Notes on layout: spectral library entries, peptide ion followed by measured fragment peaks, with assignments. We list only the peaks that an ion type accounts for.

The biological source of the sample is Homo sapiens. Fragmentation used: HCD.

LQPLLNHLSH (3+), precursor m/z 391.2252
110.072 75 imm. H
156.078 100 y1
225.099 28 y2-H2O
225.124 50 b2-NH3
242.151 41 b2
243.110 50 y2
304.152 6 y5++
324.229 9 internal-PLL
338.182 11 y3-H2O
356.194 21 y3
360.693 9 y6++
365.195 54 internal-LNH
417.236 13 y7++
438.273 6 internal-PLLN
452.228 10 internal-NHLS
465.765 17 y8++
478.279 28 internal-LLNH
493.255 18 y4
575.334 16 internal-PLLNH
590.271 11 y5-NH3
607.298 21 y5
688.417 8 internal-PLLNHL
702.369 4 y6-H2O
703.358 11 y6-NH3
720.383 45 y6
833.467 19 y7
Probability: 99%

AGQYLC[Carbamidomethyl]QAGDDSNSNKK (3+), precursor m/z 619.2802
101.071 100 a2
129.066 54 b2
129.103 47 y1-H2O
130.086 16 y1-NH3
133.043 22 imm. C(cam)
136.076 41 imm. Y
147.113 33 y1
186.088 35 internal-GQ
240.098 18 b3-NH3
257.125 45 b3
274.122 14 internal-LC[Carbamidomethyl]
289.097 33 internal-C[Carbamidomethyl]Q
360.135 16 internal-C[Carbamidomethyl]QA
402.181 15 b4-H2O
437.186 13 internal-YLC[Carbamidomethyl]
476.283 13 y4
518.240 19 y10++
573.757 30 y11-NH3++
590.326 14 y5
653.771 25 y12-NH3++
662.284 75 y12++
677.358 31 y6
718.826 46 y13++
792.385 20 y7
800.360 36 y14++
907.409 20 y8
964.433 85 y9
1035.469 78 y10
1146.500 19 y11-NH3
1163.527 20 y11
1323.562 16 y12
Probability: 99%